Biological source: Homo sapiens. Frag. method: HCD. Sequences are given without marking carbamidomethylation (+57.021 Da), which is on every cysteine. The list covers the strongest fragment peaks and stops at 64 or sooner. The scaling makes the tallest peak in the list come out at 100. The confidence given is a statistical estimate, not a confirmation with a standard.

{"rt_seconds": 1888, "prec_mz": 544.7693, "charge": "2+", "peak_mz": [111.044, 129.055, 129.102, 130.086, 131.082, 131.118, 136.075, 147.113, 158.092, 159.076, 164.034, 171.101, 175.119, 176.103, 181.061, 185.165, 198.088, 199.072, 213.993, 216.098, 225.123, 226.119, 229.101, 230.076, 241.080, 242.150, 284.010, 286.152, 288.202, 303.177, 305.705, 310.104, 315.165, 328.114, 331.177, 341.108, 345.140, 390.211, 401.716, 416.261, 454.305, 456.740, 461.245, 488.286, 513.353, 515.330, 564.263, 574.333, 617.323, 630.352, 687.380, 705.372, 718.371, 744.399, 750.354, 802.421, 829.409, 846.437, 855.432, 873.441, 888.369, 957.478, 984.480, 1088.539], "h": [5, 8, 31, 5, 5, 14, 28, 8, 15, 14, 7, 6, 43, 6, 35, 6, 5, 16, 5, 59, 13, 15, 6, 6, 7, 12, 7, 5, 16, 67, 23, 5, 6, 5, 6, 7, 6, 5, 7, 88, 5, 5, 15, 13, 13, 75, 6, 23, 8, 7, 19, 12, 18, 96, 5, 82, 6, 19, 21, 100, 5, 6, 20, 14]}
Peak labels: 158.092: y1-NH3; 175.119: y1; 198.088: b2-H2O; 199.072: b2-NH3; 216.098: b2; 230.076: GGD internal; 242.150: LGA internal; 286.152: y3-NH3; 303.177: y3; 328.114: b3-NH3; 345.140: b3; 416.261: y4; 515.330: y5; 630.352: y6; 687.380: y7; 744.399: y8; 855.432: y9-H2O; 873.441: y9; 984.480: y10-NH3; 1088.539: p
Interpretation: SQEGGDVLGAR
Reliability: firm, 99%
Calculated mass: 1087.5258 Da
Precursor mass error: -1.6 ppm
Bonds covered: 8 of 10
Protein: Low density lipoprotein receptor adapter protein 1 (LDLRAP1, Q5SW96)
Location: 186-196
Stretches of unproven order: S1-Q2, G9-A10